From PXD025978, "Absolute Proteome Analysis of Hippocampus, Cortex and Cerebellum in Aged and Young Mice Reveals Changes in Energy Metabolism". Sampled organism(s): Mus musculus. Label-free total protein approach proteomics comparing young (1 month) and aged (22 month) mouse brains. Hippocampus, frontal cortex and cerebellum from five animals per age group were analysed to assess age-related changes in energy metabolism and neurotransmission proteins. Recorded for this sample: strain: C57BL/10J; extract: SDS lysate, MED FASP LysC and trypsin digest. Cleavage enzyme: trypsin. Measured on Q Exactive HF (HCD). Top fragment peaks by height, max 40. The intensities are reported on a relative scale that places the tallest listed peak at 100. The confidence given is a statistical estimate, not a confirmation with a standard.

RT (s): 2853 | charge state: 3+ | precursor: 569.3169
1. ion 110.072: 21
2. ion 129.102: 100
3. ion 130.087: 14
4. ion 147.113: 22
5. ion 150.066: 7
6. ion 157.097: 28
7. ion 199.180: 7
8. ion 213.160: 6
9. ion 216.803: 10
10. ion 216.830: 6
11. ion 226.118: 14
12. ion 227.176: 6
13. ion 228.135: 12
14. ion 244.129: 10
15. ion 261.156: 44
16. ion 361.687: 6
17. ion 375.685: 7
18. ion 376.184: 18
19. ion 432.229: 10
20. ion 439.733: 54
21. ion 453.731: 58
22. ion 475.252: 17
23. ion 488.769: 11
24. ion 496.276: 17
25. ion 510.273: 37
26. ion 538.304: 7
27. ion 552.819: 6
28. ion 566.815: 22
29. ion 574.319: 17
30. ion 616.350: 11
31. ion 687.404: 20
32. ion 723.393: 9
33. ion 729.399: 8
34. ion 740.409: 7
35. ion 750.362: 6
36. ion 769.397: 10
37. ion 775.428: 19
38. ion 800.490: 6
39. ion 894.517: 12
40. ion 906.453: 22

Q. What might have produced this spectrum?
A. GVAVDRNGHIIVVDNK, secure

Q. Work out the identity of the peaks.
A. {"110.072": "imm H", "129.102": "a2", "130.087": "y1-NH3", "147.113": "y1", "157.097": "b2", "199.180": "int. II-CO", "213.160": "int. IV", "227.176": "int. II", "228.135": "b3", "244.129": "y2-NH3", "261.156": "y2", "376.184": "y3", "453.731": "b9^2", "475.252": "y4", "510.273": "b10^2", "566.815": "b11^2", "574.319": "y5", "616.350": "b12^2", "687.404": "y6", "723.393": "b14^2", "769.397": "b8", "775.428": "y14^2", "800.490": "y7", "906.453": "b9"}

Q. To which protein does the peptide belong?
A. Tripartite motif-containing protein 3 (Trim3, Q9R1R2), residues 580 to 595.

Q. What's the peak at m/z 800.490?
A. m/z 800.490 is due to y7, that is, the last 7 residues (IIVVDNK), charge 1+.

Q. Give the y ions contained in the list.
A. y1, y2, y3, y4, y5, y6, y7 and y14.

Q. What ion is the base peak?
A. Ion: a2. m/z: 129.102. Corresponds to the first 2 residues (GV), charge 1+, minus CO.